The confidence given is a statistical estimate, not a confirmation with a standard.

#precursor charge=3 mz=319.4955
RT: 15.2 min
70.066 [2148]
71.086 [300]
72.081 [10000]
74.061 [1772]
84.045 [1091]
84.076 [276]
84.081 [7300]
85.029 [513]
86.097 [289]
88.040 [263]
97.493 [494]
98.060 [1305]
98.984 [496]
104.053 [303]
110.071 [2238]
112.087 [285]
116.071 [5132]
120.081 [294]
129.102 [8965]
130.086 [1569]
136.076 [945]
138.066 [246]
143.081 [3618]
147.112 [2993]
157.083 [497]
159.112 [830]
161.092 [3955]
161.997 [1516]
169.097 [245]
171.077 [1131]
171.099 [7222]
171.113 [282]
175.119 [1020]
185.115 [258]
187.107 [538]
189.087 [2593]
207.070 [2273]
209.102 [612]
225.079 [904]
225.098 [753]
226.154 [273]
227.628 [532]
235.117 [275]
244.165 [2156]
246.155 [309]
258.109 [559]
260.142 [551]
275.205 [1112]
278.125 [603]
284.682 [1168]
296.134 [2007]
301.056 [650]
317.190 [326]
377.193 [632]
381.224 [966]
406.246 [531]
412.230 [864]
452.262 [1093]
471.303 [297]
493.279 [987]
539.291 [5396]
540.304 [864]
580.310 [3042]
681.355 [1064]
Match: STSTSSMKK
How sure: confident, 99%
Not ruled out: none
Modified residues: none | Precursor error: +0.2 ppm | Share of listed intensity explained: 37% | Cleavages seen: 7 of 8 | Order not fixed by the main ion series: S1-T2
Explained peaks:
147.112 → y1
74.061 → y1++
275.205 → y2
406.246 → y3
493.279 → y4
580.310 → y5
681.355 → y6
189.087 → b2
129.102 → y1-H2O
130.086 → y1-NH3
171.077 → b2-H2O
258.109 → b3-H2O
161.092 → a2
84.081 → K-NH3 immonium
104.053 → M immonium

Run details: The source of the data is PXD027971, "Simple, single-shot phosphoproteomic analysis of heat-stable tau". Species in the dataset: Macaca mulatta and Rattus norvegicus. The proteins had been digested by trypsin. The spectra were recorded on Q Exactive.